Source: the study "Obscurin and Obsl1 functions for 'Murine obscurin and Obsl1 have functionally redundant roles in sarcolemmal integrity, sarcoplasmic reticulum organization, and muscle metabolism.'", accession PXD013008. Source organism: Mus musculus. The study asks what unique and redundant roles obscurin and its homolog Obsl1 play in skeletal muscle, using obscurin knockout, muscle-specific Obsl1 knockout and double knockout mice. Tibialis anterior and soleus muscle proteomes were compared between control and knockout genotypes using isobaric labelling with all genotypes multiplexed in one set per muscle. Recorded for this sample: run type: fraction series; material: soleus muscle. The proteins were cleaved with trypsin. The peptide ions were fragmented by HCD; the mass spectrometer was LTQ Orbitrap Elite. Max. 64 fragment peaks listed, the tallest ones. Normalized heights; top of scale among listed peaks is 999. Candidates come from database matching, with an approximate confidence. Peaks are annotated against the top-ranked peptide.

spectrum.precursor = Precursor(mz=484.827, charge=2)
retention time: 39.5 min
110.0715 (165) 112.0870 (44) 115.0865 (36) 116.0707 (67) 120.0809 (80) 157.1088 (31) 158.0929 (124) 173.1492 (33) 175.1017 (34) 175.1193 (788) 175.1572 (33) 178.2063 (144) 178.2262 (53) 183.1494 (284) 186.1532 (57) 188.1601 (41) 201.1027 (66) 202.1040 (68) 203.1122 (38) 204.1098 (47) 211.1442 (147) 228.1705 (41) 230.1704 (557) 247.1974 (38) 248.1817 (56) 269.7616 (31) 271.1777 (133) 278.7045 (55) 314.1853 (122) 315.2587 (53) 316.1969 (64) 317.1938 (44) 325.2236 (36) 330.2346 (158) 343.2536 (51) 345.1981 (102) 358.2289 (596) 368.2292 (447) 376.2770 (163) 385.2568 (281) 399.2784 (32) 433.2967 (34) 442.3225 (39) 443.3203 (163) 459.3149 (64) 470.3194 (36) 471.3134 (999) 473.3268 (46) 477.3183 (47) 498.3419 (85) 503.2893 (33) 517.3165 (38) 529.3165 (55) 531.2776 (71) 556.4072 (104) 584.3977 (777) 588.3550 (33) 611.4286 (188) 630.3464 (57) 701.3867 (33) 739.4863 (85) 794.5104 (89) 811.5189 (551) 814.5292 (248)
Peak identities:
mz,ion
175.1193,y_1+ +R
385.2568,y_3+ +PI
498.3419,y_4+ +I
611.4286,y_5+ +L
358.2289,b_2+ +(tmt)-AG
471.3134,b_3+ +L
584.3977,b_4+ +I
157.1088,y_1-H2O+
158.0929,y_1-NH3+
271.1777,y_2-NH3+
368.2292,y_3-NH3+
330.2346,a_2+
443.3203,a_3+
556.4072,a_4+
183.1494,int(IP-CO)
211.1442,int(IP)
112.0870,R-NH3 immonium
230.1704,intact tag
Best hit: (tmt)-AGLIPIR [more likely than not]
Precursor neutral mass: 967.639 Da